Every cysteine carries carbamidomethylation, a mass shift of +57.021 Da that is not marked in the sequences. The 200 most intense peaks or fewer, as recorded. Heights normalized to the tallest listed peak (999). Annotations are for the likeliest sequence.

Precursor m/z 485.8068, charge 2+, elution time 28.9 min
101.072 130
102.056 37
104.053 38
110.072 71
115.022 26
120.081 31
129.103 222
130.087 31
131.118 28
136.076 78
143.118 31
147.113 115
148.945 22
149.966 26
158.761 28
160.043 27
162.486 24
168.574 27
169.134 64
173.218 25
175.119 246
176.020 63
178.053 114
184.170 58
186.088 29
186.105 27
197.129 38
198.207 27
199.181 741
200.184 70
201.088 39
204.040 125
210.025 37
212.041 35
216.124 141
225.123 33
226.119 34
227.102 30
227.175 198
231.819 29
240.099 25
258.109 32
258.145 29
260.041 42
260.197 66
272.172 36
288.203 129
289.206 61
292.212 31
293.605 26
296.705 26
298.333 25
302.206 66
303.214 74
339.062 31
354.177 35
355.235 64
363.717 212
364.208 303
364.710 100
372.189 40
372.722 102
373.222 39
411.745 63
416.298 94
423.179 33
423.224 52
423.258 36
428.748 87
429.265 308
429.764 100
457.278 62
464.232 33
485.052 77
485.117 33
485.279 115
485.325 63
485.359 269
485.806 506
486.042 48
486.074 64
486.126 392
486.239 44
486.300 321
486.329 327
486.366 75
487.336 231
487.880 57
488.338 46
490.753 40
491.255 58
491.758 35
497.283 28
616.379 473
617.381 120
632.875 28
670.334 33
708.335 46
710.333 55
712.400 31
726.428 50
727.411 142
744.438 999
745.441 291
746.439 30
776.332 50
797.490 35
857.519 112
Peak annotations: y1 at 175.12; y2 at 303.21; y3 at 416.30; y5 at 616.38; y6 at 744.44; y6 2+ at 372.72; y7 at 857.52; y7 2+ at 429.27; b2 at 227.18; b3 at 355.24; y6-H2O at 726.43; y6-NH3 at 727.41; y6-H2O 2+ at 363.72; y6-NH3 2+ at 364.21; a2 at 199.18; parent 2+ at 485.81; int. EA at 201.09; int. QE-H2O at 240.10; int. QE at 258.11; immonium Q at 101.07; immonium E at 102.06; a2 13C at 200.18; y6-NH3 2+ 13C at 364.71; y6 2+ 13C at 373.22; y7 2+ 13C at 429.76; y5 13C at 617.38; y6 13C at 745.44; y6 13C2 at 746.44
Likeliest peptide: LLQEALKR (very high)
Theoretical neutral mass: 969.5971 Da | Precursor mass error: +2.0 ppm | Intensity explained: 51% | Precursor neutral mass: 969.599 Da

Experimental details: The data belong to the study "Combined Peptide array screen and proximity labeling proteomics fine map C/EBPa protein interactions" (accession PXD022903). The sample originates from Homo sapiens. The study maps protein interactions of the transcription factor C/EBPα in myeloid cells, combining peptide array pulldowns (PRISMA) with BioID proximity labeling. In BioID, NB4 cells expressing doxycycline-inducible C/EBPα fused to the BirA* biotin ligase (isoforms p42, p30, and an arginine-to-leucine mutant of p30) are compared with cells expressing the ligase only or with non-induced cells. NB4 cells grown with 1 mM biotin and doxycycline for 24 h, RIPA lysis, neutravidin-agarose pulldown, LysC/trypsin digestion, C18 stage tips; Easy-nLC1200, 2 h C18 gradient, Q Exactive HF-X, DDA top20, label-free quantification. Experimental condition: strain: NB4; material: cells; extract: neutravidin pulldown of biotinylated proteins; method: BioID, label-free DDA, Q Exactive HF-X. Proteins were proteolysed with trypsin. Fragmentation | HCD.